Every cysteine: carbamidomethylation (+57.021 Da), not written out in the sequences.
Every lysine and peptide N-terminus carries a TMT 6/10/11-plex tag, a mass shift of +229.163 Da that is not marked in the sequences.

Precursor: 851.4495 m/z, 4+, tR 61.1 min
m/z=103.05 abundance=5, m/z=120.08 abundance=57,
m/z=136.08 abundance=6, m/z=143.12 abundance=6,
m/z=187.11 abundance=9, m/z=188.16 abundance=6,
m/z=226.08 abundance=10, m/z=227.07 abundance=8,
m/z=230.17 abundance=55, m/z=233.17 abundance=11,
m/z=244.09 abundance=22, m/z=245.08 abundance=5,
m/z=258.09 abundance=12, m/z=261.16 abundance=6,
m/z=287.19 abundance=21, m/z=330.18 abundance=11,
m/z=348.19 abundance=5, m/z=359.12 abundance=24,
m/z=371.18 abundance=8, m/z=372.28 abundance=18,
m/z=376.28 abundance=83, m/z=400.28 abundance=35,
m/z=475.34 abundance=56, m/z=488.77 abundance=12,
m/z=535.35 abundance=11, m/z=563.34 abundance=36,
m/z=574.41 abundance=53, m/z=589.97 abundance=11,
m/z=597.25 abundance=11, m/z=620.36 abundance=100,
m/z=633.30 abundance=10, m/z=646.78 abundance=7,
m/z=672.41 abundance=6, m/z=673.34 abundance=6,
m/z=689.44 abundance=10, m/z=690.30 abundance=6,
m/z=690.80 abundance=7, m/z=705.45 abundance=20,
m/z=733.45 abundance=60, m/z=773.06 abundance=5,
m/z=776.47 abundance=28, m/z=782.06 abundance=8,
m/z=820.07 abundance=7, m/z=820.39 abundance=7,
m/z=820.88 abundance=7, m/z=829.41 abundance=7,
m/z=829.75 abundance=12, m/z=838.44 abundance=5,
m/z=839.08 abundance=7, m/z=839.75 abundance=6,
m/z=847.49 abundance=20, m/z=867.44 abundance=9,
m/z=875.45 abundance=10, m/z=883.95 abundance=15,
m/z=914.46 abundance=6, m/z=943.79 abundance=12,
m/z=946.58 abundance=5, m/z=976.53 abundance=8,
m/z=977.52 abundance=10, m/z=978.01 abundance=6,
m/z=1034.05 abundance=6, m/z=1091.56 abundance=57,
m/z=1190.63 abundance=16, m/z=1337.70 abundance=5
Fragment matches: no ion series assigned
Assignment: none found

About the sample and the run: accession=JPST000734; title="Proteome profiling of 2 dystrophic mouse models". The origin of the sample is Mus musculus. Experimental condition: strain: C57BL/6 background; material: tibialis anterior muscle; health: mixed: healthy and Duchenne muscular dystrophy models; multiplexed genotypes: wild type, mdx, mdx52 (3 mice each); fraction: IEF fraction 22. Proteolysis was carried out with trypsin. Instrument used: Q Exactive. Fragmentation used: HCD.